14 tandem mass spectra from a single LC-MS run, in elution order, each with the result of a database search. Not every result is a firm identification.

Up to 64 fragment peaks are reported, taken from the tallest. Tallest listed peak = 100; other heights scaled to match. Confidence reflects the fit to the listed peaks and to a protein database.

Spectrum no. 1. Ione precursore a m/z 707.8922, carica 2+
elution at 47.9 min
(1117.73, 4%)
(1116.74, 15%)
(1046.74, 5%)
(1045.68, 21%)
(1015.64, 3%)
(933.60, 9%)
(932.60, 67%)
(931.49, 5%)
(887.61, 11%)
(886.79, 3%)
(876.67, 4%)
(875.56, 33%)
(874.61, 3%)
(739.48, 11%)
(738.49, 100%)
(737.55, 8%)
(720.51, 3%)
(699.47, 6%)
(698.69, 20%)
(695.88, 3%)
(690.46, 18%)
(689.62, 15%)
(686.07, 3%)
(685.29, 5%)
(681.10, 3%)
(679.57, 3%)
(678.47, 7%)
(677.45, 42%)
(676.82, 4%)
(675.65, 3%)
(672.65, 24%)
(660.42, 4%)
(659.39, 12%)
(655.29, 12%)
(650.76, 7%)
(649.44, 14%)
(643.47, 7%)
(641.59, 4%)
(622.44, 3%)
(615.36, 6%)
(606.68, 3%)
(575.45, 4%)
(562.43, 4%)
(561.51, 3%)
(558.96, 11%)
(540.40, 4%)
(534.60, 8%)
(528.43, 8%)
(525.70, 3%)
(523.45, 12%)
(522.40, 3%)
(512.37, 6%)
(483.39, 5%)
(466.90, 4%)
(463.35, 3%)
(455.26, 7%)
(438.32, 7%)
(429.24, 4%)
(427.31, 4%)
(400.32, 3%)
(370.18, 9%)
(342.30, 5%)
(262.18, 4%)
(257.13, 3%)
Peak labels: y8 at 738.49, y10 at 932.60, b8 at 677.45, y9 at 875.56, y11 at 1045.68, y12 at 1116.74, a8 at 649.44, y11++ at 523.45, b8-H2O at 659.39, y8 isotope at 739.48, b10 at 887.61, y12++ at 558.96, b5 or y8++ at 370.18, y10 isotope at 933.60, y6 at 528.43, b8 isotope at 678.47, y9++ at 438.32, a7 at 512.37, a5 at 342.30, y11 isotope at 1046.74, b6 at 483.39, y12 isotope at 1117.73, b8-H2O isotope at 660.42, b7 at 540.40, y10++ at 466.90, y7 at 641.59, y9 isotope at 876.67, y8-H2O at 720.51, b12 at 1015.64, b7-H2O at 522.40, y4 at 400.32
Peptide candidates: {"GGAIALGHPIGASGAR(+10)": "near certain, 99%"}
Elemental formula: C54[13C]6H101N17[15N]4O18
Calculated mass: 1413.7716 Da
Intensity explained: 68%

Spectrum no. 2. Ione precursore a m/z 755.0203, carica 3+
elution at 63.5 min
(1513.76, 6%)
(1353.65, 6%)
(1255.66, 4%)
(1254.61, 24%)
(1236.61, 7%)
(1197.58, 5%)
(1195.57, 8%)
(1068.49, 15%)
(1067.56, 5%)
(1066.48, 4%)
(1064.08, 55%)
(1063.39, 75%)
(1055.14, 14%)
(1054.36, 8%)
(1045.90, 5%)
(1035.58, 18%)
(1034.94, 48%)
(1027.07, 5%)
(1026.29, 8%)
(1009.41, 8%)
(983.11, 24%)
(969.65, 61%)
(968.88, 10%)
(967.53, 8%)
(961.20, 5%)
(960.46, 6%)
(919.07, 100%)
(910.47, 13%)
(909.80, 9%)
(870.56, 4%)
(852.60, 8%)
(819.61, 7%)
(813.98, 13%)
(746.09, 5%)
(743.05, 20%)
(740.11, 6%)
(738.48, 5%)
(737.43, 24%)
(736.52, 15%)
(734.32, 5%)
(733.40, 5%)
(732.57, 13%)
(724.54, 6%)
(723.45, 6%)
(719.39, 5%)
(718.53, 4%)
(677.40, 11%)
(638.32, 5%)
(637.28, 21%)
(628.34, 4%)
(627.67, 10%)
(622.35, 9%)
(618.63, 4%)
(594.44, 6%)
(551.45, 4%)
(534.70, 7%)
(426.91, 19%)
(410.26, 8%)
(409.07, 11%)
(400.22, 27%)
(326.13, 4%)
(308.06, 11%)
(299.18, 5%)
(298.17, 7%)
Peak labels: y16++ at 919.07, y19++ at 1063.39, y17++ at 969.65, y18++ at 1034.94, y10+++ at 400.22, b17++ at 983.11, y11 at 1254.61, b6 at 637.28, y7++ at 426.91, y9 at 1068.49, b19++ at 1055.14, y14++ at 813.98, b8 at 910.47, b3-H2O at 308.06, b4-H2O at 409.07, y12++ at 677.40, y11++ at 627.67, y7 at 852.60, b9 at 1009.41, y8 at 967.53, b11 at 1195.57, y11-H2O at 1236.61, y9++ at 534.70, a3 at 298.17, y5 at 594.44, y13 at 1513.76, y17-H2O++ at 960.46, y6 at 723.45, y12 at 1353.65, b6 isotope at 638.32, y10 at 1197.58, y11 isotope at 1255.66, y15++ at 870.56, b3 at 326.13, b10 at 1066.48
Peptide candidates: {"HGMTPIIC(cam)VGETDEER(+10)ESGK(+8)": "near certain, 99%"}
Elemental formula: C79[13C]12H149N21[15N]6O35S2
Calculated mass: 2262.0375 Da
Intensity explained: 68%

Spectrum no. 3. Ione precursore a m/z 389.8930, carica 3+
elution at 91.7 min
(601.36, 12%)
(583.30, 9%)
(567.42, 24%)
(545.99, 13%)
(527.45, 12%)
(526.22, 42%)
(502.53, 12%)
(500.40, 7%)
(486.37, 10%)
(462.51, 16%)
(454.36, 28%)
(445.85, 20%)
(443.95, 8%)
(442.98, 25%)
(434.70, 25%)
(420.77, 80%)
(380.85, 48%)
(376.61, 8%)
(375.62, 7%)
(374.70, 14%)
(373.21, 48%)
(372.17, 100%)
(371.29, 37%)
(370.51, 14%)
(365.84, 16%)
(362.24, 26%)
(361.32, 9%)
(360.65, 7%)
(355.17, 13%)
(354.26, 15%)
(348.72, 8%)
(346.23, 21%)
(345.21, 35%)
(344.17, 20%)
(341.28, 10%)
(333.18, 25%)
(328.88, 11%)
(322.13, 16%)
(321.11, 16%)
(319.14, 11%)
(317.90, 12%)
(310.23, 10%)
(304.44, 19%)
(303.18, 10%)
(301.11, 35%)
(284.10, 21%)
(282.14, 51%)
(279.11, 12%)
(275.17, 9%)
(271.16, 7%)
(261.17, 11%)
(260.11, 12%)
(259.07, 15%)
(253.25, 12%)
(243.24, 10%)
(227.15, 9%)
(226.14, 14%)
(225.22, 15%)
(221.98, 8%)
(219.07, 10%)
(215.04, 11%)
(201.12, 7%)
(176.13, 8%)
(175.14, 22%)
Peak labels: y2 at 282.14, y5++ at 301.11, b4 at 454.36, b5 at 567.42, b7++ at 370.51, y5 at 601.36, b3 at 341.28, y4 at 486.37
Peptide candidates: {"K(+8)GFLLDGFPR(+10)": "very likely, 95%"}
Elemental formula: C43[13C]12H84N8[15N]6O13
Calculated mass: 1166.6567 Da
Intensity explained: 15%

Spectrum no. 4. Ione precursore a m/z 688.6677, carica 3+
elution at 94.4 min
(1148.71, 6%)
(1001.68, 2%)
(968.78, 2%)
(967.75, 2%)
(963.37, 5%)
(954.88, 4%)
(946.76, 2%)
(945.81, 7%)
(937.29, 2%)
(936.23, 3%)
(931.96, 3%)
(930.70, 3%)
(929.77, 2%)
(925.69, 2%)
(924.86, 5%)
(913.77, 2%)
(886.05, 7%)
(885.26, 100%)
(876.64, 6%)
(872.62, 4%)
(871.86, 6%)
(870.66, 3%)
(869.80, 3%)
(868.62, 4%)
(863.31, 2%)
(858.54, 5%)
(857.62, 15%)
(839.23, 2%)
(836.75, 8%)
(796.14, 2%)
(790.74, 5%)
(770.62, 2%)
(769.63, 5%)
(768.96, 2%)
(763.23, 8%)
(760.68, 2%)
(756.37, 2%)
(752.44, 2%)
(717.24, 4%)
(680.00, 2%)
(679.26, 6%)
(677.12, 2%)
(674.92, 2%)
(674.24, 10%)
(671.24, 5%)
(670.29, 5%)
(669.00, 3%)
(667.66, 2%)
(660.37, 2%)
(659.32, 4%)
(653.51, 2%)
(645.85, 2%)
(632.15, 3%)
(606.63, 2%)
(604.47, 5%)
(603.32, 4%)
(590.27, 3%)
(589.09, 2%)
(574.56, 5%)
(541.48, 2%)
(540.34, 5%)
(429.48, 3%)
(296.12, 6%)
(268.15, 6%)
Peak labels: y13++ at 885.26, y6 at 857.62, y11++ at 763.23, a2 at 268.15, b2 at 296.12, b9++ at 604.47, y6 isotope at 858.54, b4 at 540.34, y8++ at 589.09, b4 isotope at 541.48, y9++ at 645.85
Peptide candidates: {"(cam)-HTPFFSNYRPQFYFR": "toss-up, 60%", "H(cam)TPFFSNYRPQFYFR": "long shot, 15%"}
Positional isomers that this scan does not fully resolve.

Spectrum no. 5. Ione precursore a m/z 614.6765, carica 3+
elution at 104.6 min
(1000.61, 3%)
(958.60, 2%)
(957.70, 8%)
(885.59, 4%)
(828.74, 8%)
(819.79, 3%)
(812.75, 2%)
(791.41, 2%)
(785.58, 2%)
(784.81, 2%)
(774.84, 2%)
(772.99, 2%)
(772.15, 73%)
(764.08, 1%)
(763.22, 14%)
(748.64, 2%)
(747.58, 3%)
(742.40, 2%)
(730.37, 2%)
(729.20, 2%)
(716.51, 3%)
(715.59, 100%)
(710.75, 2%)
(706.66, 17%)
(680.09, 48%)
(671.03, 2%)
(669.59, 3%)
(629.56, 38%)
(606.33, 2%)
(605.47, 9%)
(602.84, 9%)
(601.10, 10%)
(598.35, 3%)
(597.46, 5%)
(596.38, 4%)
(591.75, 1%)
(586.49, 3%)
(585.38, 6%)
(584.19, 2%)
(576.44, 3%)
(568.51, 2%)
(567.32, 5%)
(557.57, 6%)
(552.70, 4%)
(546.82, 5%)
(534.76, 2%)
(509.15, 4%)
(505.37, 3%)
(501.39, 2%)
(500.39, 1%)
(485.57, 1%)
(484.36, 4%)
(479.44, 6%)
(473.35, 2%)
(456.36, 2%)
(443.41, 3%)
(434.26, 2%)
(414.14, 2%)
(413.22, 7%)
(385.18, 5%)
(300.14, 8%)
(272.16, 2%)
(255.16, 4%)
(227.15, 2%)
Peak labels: y13++ at 715.59, y14++ at 772.15, y12++ at 680.09, y11++ at 629.56, y13-H2O++ at 706.66, y14-H2O++ at 763.22, y10++ at 601.10, y8 at 957.70, y15++ at 828.74, b3 at 300.14, b4 at 413.22, b6 at 585.38, y8++ at 479.44, b6-H2O at 567.32, b5 at 484.36, b9 at 885.59, b9++ at 443.41, y4 at 505.37, b13++ at 669.59, y6 at 747.58, y8 isotope at 958.60, b6-H2O isotope at 568.51, b4 isotope at 414.14
Peptide candidates: {"N(deam)AIIATGSRPIEIPNFK": "very likely, 95%"}
Elemental formula: C83H136N22O25
Calculated mass: 1841.0047 Da
Intensity explained: 76%

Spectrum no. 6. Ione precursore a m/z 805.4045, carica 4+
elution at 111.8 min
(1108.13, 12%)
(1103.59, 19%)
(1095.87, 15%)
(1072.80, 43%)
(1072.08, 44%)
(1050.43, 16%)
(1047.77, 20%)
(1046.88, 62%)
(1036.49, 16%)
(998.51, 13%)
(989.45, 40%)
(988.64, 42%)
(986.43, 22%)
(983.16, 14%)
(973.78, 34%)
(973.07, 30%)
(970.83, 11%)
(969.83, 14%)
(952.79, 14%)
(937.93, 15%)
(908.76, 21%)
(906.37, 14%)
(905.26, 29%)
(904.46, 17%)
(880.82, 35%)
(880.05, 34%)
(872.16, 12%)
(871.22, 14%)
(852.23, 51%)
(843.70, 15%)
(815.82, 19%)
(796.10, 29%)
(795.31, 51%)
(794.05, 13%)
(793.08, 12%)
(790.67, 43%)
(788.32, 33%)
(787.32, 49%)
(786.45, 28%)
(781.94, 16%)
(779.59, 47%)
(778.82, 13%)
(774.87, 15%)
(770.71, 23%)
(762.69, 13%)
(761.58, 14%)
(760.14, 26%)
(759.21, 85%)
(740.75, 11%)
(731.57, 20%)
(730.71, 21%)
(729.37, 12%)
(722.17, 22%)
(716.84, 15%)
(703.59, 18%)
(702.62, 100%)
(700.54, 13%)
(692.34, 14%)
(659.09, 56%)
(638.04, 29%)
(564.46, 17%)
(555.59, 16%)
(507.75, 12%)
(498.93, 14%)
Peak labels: y13++ at 702.62, y14++ at 759.21, y18++ at 1046.88, b14++ at 795.31, b15++ at 852.23, y16++ at 880.05, y17++ at 973.07, b12++ at 638.04, b16++ at 908.76, b11++ at 564.46, b10++ at 507.75
Peptide candidates: {"(+26)-NNGGGHLNHSLFWELLSPNSEEKGTVVEK": "long shot, 25%"}

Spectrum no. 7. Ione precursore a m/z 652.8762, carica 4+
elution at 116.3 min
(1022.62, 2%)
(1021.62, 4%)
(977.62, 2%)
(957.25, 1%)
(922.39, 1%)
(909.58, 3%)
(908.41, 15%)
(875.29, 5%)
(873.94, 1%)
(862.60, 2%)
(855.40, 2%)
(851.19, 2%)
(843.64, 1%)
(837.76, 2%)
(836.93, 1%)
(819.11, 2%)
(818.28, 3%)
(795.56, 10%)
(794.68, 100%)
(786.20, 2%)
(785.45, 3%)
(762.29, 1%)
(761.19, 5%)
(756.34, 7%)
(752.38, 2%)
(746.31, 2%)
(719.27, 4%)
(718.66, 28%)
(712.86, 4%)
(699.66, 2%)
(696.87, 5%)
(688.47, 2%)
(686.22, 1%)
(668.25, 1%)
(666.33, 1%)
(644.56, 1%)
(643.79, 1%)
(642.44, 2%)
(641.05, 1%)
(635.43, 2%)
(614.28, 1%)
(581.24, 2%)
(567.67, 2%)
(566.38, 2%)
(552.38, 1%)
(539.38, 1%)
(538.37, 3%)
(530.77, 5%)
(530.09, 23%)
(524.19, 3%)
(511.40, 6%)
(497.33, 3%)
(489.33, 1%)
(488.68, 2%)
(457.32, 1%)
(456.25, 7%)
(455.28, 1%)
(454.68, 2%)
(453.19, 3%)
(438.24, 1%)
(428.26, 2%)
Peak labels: y15++ at 794.68, y20+++ at 718.66, y15+++ at 530.09, b9 at 908.41, b10 at 1021.62, b9 isotope at 909.58, b10 isotope at 1022.62
Peptide candidates: {"VGNALPLQN(deam)IPVGTVVHNIELKPGK": "likely, 65%", "VGN(deam)ALPLQNIPVGTVVHNIELKPGK": "long shot, 10%", "VGNALPLQNIPVGTVVHN(deam)IELKPGK": "long shot, 5%"}
Positional isomers that this scan does not fully resolve.

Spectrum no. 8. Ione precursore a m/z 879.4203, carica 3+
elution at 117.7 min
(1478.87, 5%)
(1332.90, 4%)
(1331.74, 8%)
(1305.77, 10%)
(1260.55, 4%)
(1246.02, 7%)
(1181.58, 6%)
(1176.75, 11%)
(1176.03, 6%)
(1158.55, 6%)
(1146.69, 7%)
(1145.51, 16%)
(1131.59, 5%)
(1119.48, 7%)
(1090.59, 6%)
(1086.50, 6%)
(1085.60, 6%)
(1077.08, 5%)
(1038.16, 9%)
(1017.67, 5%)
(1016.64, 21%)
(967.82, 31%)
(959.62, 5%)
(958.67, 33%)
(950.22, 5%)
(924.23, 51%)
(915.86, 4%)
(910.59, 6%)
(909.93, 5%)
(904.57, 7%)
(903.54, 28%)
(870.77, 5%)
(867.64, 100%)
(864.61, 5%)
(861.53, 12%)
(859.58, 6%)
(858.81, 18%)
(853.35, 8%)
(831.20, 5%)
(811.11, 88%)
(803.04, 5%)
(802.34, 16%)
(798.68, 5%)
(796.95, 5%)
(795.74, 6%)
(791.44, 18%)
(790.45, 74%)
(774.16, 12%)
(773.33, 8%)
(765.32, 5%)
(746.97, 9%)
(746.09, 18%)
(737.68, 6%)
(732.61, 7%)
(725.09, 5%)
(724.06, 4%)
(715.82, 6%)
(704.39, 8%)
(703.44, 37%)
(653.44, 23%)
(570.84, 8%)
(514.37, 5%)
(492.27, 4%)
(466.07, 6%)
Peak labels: b15++ at 867.64, b14++ at 811.11, y7 at 790.45, b16++ at 924.23, y6 at 703.44, b9 or b17-H2O++ at 958.67, b17++ at 967.82, y8 at 903.54, b12++ at 653.44, y9 at 1016.64, b15-H2O++ or b15-NH3++ at 858.81, y7 isotope at 791.44, y10 at 1145.51, b14-H2O++ or b14-NH3++ at 802.34, b12 at 1305.77, y6 isotope at 704.39, y11 at 1331.74, y10 isotope at 1146.69, y8 isotope at 904.57, y18++ at 1090.59, b11 at 1158.55, y9 isotope at 1017.67, y12 at 1478.87, y11 isotope at 1332.90, y4 at 492.27
Peptide candidates: {"(cam)-NNGGGHLNHSLFWELLSPNSEEK": "toss-up, 50%", "NNGGGHLNH(cam)SLFWELLSPNSEEK": "long shot, 5%", "NNGGGH(cam)LNHSLFWELLSPNSEEK": "long shot, 5%"}
Positional isomers that this scan does not fully resolve.

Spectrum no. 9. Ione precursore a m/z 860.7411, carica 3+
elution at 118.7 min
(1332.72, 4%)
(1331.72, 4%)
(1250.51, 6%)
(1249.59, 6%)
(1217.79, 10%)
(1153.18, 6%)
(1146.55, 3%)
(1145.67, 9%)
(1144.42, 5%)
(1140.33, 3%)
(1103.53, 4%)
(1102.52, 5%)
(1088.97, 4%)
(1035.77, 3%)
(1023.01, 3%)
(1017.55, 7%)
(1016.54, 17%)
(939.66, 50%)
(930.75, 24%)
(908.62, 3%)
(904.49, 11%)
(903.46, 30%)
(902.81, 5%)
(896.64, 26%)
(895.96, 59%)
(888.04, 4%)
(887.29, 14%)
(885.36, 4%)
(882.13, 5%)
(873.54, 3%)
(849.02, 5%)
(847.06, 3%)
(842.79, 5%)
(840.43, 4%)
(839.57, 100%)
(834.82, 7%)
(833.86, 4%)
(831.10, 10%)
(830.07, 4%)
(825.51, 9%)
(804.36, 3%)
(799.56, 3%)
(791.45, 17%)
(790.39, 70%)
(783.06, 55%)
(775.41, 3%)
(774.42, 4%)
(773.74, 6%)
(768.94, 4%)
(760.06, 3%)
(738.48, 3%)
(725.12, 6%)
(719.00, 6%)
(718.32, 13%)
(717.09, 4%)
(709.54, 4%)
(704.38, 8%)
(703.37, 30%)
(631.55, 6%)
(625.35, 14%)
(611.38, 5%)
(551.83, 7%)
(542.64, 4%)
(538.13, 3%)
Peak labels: b15++ at 839.57, y7 at 790.39, b16++ at 895.96, b14++ at 783.06, b17++ at 939.66, y6 at 703.37, y8 at 903.46, b17-H2O++ at 930.75, y7 isotope at 791.45, y9 at 1016.54, b16-H2O++ or b16-NH3++ at 887.29, b12++ at 625.35, b13++ at 718.32, y8 isotope at 904.49, y14-H2O++ or b15-NH3++ at 831.10, b22++ at 1217.79, y10 at 1145.67, y6 isotope at 704.38, b11++ at 551.83, y9 isotope at 1017.55, b21++ at 1153.18, b12 at 1249.59, b11 at 1102.52, y11 at 1331.72, b11 isotope at 1103.53, y10 isotope at 1146.55, y15++ at 908.62, b6 at 538.13
Peptide candidates: {"NN(deam)GGGHLNHSLFWELLSPNSEEK": "likely, 80%", "N(deam)NGGGHLNHSLFWELLSPNSEEK": "long shot, 15%"}
Positional isomers that this scan does not fully resolve.

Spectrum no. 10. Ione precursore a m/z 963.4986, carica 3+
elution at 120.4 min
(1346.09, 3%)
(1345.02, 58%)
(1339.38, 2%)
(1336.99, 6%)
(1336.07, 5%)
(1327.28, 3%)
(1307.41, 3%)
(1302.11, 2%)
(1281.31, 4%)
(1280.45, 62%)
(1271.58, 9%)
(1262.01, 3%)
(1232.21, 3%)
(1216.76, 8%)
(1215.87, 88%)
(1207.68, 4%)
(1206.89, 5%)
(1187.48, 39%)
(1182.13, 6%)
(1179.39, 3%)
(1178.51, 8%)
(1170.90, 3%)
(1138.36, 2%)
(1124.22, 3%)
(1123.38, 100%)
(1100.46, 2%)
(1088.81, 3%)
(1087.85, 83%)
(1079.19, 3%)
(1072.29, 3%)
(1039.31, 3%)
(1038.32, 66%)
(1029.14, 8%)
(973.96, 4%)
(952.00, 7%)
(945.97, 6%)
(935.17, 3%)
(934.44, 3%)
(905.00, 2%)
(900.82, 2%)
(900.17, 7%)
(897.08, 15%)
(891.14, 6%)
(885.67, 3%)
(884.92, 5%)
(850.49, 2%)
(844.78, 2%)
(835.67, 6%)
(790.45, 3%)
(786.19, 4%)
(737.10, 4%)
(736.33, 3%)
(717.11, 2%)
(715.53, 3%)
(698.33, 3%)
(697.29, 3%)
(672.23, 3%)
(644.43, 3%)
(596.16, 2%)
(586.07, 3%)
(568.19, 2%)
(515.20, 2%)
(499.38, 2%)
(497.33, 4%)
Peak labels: y21++ at 1123.38, y23++ at 1215.87, y20++ at 1087.85, y19++ at 1038.32, y24++ at 1280.45, y25++ at 1345.02, y22++ at 1187.48, y25+++ at 897.08, y24-H2O++ or y24-NH3++ at 1271.58, y17++ at 900.17, y16++ at 835.67, b7-NH3 at 698.33, b7-H2O at 697.29, b6 at 644.43, y8 at 850.49
Peptide candidates: {"SLEEGQAVEFEVVEGDR(+10)GPQAANVVK(+8)L": "near certain, 99%"}
Elemental formula: C112[13C]12H200N28[15N]6O44
Calculated mass: 2887.4682 Da
Intensity explained: 75%

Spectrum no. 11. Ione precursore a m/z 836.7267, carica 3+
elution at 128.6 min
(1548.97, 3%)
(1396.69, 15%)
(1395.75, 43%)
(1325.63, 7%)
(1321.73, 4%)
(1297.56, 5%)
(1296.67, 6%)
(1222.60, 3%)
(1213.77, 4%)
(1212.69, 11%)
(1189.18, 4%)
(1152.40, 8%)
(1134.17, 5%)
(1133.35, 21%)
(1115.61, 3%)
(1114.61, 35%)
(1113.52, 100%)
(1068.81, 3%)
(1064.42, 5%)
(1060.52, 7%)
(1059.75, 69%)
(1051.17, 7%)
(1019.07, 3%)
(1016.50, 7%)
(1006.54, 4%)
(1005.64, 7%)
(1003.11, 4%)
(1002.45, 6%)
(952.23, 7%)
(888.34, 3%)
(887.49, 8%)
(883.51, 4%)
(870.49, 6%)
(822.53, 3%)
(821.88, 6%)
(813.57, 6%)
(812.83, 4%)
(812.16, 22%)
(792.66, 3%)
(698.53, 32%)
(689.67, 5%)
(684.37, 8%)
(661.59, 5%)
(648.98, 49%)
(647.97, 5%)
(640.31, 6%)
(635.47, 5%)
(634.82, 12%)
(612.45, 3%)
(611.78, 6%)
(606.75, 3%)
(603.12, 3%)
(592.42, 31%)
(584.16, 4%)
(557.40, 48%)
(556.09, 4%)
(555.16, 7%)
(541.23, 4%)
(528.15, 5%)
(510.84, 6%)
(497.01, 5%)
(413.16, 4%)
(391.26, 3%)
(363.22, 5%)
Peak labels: y9 at 1113.52, y17++ at 1059.75, b9++ at 648.98, y9++ at 557.40, b10 at 1395.75, y9 isotope at 1114.61, b10++ at 698.53, b8++ at 592.42, y18++ or b17++ at 1133.35, b10 isotope at 1396.69, y10 at 1212.69, y7 at 887.49, y6-NH3 at 684.37, y15++ at 952.23, y8 at 1016.50, y11 at 1325.63, y13++ at 813.57, b9 at 1296.67, y7-NH3 at 870.49, b7++ at 510.84, a2 at 363.22, b9 isotope at 1297.56, b6 at 883.51, y10 isotope at 1213.77, b15++ at 1019.07, b2 at 391.26, y7 isotope at 888.34, y10++ at 606.75
Peptide candidates: {"(cam)-WFNTNYHYIVPEWDNVEPK": "likely, 70%"}

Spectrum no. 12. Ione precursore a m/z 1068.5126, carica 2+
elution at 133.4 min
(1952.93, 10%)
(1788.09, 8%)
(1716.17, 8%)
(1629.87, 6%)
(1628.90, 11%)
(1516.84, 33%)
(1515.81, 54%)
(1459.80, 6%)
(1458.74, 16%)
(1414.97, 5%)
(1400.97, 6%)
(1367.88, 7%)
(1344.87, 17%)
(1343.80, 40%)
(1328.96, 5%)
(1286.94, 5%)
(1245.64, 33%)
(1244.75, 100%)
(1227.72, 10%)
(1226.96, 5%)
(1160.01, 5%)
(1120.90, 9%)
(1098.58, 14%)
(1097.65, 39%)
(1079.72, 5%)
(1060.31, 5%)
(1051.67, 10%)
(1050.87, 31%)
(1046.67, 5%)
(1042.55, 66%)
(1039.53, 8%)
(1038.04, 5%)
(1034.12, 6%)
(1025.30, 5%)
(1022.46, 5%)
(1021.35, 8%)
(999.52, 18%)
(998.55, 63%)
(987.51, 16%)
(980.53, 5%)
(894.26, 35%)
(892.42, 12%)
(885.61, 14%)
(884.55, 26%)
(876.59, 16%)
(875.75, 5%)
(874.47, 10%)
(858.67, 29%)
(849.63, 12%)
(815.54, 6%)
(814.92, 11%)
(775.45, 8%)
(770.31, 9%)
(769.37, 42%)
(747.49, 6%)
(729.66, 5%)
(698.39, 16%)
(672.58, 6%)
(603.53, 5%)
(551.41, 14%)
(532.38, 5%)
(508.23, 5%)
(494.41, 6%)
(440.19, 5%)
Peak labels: y11 at 1244.75, y9 at 998.55, y14 at 1515.81, y7 at 769.37, y12 at 1343.80, y10 at 1097.65, y17++ at 894.26, y14 isotope at 1516.84, y11 isotope at 1245.64, y16++ at 858.67, y8 at 884.55, y9 isotope at 999.52, y12 isotope at 1344.87, y6 at 698.39, y13 at 1458.74, y8 isotope at 885.61, y10 isotope at 1098.58, y5 at 551.41, b8 at 892.42, y16-H2O++ at 849.63, y15 at 1628.90, y15++ at 814.92, b8-H2O at 874.47, y11-NH3 at 1227.72, y7 isotope at 770.31, b7-H2O at 775.45, b9 at 1039.53, b12 at 1367.88, y13 isotope at 1459.80, y12++ at 672.58, y4 at 494.41, y15 isotope at 1629.87, y9-H2O at 980.53, y10-H2O at 1079.72, b4 at 508.23
Peptide candidates: {"YWASLGDVFVNDAFGTAHR(+10)": "near certain, 99%"}
Elemental formula: C92[13C]6H136N22[15N]4O28
Calculated mass: 2135.0100 Da
Intensity explained: 73%

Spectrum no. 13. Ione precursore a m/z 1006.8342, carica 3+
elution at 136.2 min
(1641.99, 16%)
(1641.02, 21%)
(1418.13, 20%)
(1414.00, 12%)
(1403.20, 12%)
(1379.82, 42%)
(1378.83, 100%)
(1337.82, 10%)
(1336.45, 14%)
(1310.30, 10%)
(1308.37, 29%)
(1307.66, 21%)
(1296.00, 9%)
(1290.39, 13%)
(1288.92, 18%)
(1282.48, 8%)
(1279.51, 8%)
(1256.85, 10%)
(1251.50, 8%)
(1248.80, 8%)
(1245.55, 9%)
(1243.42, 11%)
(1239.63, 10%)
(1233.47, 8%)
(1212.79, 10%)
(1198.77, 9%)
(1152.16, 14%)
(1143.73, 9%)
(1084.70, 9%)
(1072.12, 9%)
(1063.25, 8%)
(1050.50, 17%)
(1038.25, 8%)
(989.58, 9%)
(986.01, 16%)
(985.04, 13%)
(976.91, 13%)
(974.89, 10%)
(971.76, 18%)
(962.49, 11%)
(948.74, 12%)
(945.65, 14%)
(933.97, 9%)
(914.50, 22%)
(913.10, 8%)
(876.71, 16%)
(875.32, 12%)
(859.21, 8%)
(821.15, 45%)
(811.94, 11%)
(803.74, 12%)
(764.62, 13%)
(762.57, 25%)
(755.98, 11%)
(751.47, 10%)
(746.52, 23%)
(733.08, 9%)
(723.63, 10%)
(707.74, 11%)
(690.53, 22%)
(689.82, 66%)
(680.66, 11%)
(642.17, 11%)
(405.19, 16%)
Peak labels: y11 at 1378.83, y11++ at 689.82, b15++ at 821.15, y11 isotope at 1379.82, y6 at 762.57, y12++ at 746.52, b23++ at 1307.66, b15 at 1641.02, b25++ at 1418.13, y22++ at 1288.92, b10 at 1050.50, y3 or b8++ at 405.19, y7 at 876.71, b15 isotope at 1641.99, b24++ or y23-H2O++ at 1336.45, y16++ at 985.04, b14++ at 764.62, b13 at 1414.00, y13++ at 803.74, b13++ at 707.74, b17++ at 933.97, b19++ at 1072.12, b18-H2O++ at 989.58, y22-H2O++ at 1279.51, b19-H2O++ at 1063.25
Peptide candidates: {"TLDIGGDK(+8)ELSYLNLPEEM(ox)NPFLGYR(+10)": "very likely, 90%"}
Elemental formula: C122[13C]12H206N26[15N]6O44S
Calculated mass: 3017.4811 Da
Intensity explained: 56%

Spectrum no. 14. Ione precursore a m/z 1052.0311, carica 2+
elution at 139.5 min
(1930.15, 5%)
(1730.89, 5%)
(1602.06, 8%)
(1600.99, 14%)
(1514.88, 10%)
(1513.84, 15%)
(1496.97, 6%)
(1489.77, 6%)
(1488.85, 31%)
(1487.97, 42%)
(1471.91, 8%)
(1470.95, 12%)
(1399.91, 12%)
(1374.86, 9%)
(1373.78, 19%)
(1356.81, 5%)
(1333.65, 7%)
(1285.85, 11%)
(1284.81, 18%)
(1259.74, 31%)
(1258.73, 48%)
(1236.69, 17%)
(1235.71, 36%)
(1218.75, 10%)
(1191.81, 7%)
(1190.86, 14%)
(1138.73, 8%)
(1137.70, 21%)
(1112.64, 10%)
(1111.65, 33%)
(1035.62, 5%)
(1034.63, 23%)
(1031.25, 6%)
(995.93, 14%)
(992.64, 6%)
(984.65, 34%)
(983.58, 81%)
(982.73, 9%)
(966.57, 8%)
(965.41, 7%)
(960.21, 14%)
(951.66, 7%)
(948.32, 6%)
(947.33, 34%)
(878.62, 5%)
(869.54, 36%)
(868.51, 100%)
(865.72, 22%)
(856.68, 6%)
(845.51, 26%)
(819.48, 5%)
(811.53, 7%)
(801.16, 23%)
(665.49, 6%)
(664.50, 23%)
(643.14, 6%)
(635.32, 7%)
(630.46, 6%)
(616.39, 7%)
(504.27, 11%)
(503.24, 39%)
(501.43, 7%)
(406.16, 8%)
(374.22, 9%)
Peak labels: y7 at 868.51, y8 at 983.58, y10 at 1258.73, y12 at 1487.97, b4 at 503.24, y7 isotope at 869.54, b10 at 1235.71, y15++ at 947.33, y8 isotope at 984.65, y9 at 1111.65, y12 isotope at 1488.85, y10 isotope at 1259.74, b7 at 845.51, y13++ at 801.16, y5 at 664.50, y14++ at 865.72, y11 at 1373.78, b10 isotope at 1236.69, y13 at 1600.99, b4 isotope at 504.27, y9 isotope at 1112.64, b10-NH3 at 1218.75, y11 isotope at 1374.86, b3 at 374.22, y16++ at 982.73, y8-NH3 at 966.57, y13 isotope at 1602.06, y4 at 501.43, b5 at 616.39, y6 at 811.53, y14-H2O++ at 856.68, y5 isotope at 665.49, b8 at 992.64, y11-NH3 at 1356.81
Peptide candidates: {"(+26)-LAYEINDFKDGFYNIVR": "very likely, 85%"}
Calculated mass: 2102.0473 Da
Intensity explained: 74%

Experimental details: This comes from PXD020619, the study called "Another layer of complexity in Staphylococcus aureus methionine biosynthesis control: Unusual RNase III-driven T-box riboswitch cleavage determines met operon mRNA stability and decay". Source organism: Staphylococcus aureus subsp. aureus str. Newman. The proteins had been digested by trypsin. Tandem mass spectra were obtained by CID. The fragment scans are low resolution (about ±0.5 m/z).